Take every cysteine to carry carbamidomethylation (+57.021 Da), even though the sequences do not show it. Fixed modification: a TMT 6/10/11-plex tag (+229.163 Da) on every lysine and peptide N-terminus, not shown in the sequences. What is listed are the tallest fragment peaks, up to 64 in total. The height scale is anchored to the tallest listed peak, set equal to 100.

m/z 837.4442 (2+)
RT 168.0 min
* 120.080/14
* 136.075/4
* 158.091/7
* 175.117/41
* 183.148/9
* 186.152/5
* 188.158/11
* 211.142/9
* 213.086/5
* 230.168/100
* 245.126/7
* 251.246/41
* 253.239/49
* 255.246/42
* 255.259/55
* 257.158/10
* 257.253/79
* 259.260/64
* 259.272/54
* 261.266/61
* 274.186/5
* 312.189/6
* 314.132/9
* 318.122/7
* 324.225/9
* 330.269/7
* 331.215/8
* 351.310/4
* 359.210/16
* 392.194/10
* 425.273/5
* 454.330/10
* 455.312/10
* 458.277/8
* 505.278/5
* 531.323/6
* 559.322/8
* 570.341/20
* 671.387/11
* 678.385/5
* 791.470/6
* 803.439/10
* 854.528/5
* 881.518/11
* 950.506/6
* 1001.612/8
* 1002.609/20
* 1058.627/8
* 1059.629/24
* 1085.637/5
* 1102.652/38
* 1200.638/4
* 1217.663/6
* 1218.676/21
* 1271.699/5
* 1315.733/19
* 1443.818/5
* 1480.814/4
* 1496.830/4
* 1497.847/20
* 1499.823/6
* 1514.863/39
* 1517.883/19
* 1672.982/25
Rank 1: EVTPFFIIYCR 0.90
Formula: C77[13C]4H121N16[15N]O19S
Calculated monoisotopic mass: 1672.8850 Da
Cleavages seen: 6 of 10
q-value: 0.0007
Organism: Homo sapiens
Neutral mass: 1672.874 Da
Residues the ladder does not order: P4-F5, I7-C10
Ion assignments:
175.117 y1
359.210 b1
458.277 b2
559.322 b3
803.439 b5
950.506 b6
158.091 y1-17
318.122 y2-17
331.215 a1
531.323 a3
120.080 immonium F
136.075 immonium Y
230.168 cleaved tag

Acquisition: Species sampled: Mytilus galloprovincialis. Recorded for this sample: material: oocytes; multiplexed conditions: seawater control, DMSO 1.5 M, ethylene glycol 1.5 M, each cryoprotectant with flash freezing or monitored slow freezing; fraction: 7. Digestion of the proteins employed trypsin. Tandem mass spectra were obtained on LTQ Orbitrap Elite.